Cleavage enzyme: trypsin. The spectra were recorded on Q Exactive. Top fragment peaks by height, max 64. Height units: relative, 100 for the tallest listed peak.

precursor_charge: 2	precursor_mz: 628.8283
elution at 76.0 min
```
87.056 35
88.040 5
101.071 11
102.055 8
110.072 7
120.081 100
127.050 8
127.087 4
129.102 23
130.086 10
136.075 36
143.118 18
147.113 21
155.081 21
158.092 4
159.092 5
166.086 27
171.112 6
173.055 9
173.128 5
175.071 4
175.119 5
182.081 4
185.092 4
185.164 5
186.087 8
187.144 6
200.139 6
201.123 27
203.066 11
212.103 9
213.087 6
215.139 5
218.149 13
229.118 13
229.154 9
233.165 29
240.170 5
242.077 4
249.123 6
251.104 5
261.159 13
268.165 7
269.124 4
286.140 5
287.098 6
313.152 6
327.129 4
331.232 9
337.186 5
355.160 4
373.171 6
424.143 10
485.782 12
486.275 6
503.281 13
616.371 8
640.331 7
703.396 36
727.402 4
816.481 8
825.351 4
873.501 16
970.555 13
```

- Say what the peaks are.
  703.40 is y7; 87.06 is imm. N; 201.12 is y2-NH3; 129.10 is y1-H2O; 147.11 is y1; 873.50 is y9; 218.15 is y2; 970.56 is y10; 503.28 is y5; 485.78 is y10++; 130.09 is y1-NH3; 424.14 is b5-NH3; 331.23 is y3; 173.06 is b2; 816.48 is y8; 616.37 is y6; 268.17 is int PGI; 287.10 is b3; 373.17 is int SIGD; 200.14 is y2-H2O; 88.04 is imm. D; 286.14 is int IGD; 327.13 is int DNP; 269.12 is int NPG

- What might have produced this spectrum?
  GDNPGISIGDIAK
How sure: confident